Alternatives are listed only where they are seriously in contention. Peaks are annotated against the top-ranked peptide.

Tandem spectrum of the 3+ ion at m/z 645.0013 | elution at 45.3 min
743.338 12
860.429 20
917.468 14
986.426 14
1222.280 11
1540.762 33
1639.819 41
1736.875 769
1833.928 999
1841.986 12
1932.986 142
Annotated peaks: 743.338 y6, 986.426 y8 +NE, 1540.762 y12, 1639.819 y13 +V, 1736.875 y14 +P, 1833.928 y15 +P, 917.468 y15²⁺, 860.429 y14-NH3²⁺, 1932.986 p
Shortlist: {"VPPVVRWLNEQRYYGG": "90%"}
PTMs: none | Molecular formula: C90H133N25O23 | Theoretical neutral mass: 1932.0006 Da | Precursor mass error: -9.6 ppm | Cleavages seen: 6 of 15 | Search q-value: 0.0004 | Source protein: Complement C3 (C3, P01024) | Location: 1249-1264 | Organism: Homo sapiens | Order not shown by the fragments: V5-L8, N9-E10, Q11-G16

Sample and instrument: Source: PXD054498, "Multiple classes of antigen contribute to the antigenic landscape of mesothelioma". Species of origin: Homo sapiens. Conditions of this sample: material: pleural effusion cells; clinical group: epithelioid malignant pleural mesothelioma; extract: HLA class I peptides (W6/32 immunoprecipitation). No enzymatic digestion preceded the measurement of these peptides. The data come from Bruker Daltonics timsTOF series.